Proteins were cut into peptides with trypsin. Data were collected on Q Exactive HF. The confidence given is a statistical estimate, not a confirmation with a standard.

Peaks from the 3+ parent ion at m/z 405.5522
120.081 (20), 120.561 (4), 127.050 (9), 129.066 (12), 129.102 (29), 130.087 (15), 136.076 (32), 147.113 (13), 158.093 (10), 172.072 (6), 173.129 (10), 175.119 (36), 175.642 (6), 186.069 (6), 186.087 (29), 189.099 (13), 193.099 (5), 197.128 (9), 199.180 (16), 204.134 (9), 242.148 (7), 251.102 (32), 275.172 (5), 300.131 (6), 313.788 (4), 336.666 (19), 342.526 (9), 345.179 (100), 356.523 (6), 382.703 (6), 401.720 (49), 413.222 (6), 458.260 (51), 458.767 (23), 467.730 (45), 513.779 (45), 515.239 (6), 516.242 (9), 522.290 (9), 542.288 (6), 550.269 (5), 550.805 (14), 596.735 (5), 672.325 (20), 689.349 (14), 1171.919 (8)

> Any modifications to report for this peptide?
Yes. Modification(s): carbamidomethylation on C9.

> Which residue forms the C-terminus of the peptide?
R, arginine.

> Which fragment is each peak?
158.09  y1-NH3
172.07  b3
175.12  y1
186.09  int(GQ)
242.15  int(QI)
300.13  b4
336.67  y5-NH3 2+
345.18  y5 2+
401.72  y6 2+
458.26  y7 2+
513.78  y8-NH3 2+
515.24  int(PTC(cam)R)
522.29  y8 2+
542.29  y9-NH3 2+
550.81  y9 2+
672.33  y5-NH3
689.35  y5

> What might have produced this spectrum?
1. GGGQIIPTC(cam)RR - almost certain

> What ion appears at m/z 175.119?
The peak at m/z 175.119 is y1: the last residue (R), charge 1+.

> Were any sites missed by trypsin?
1; cleavage was missed after R10.

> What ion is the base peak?
The peak at m/z 345.179 comes from y5 2+, that is, the last 5 residues (PTCRR), charge 2+.